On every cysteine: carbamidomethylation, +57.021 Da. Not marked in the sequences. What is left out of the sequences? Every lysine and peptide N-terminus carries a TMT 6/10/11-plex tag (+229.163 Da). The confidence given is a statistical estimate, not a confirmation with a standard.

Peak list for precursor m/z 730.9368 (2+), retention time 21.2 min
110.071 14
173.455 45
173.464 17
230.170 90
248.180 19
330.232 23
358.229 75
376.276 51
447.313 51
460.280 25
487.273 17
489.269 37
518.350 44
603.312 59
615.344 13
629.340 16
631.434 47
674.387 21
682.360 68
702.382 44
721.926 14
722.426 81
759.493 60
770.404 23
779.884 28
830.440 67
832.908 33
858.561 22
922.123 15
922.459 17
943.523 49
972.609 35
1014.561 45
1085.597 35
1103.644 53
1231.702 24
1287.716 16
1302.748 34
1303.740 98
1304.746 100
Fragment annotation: 376.276 -> y1; 447.313 -> y2; 518.350 -> y3; 631.434 -> y4; 759.493 -> y5; 858.561 -> y6; 972.609 -> y7; 1103.644 -> y8; 358.229 -> b1; 489.269 -> b2; 603.312 -> b3; 702.382 -> b4; 830.440 -> b5; 943.523 -> b6; 1014.561 -> b7; 1085.597 -> b8; 330.232 -> a1; 674.387 -> a4; 721.926 -> p-18^2; 722.426 -> p-17^2; 230.170 -> tag ion
Candidate sequences:
* QMNVQLAAK	99%
Modifications: only the fixed ones; Molecular formula: C58[13C]8H115N15[15N]2O17S; Monoisotopic mass: 1459.8587 Da; Precursor error: +0.3 ppm; Matched intensity: 62%; Cleavages seen: 8 of 8; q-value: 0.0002; Protein: Voltage-gated hydrogen channel 1 (HVCN1, Q96D96); Location: 233-241; Neutral mass: 1459.859 Da

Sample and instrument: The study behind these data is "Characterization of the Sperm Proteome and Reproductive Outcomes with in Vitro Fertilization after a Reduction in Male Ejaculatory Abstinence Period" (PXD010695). The biological material was derived from Homo sapiens. Sample details: material: sperm from semen; clinical group: normal. The protease used was trypsin. Peptides were fragmented with HCD and the spectra were recorded on Orbitrap Fusion.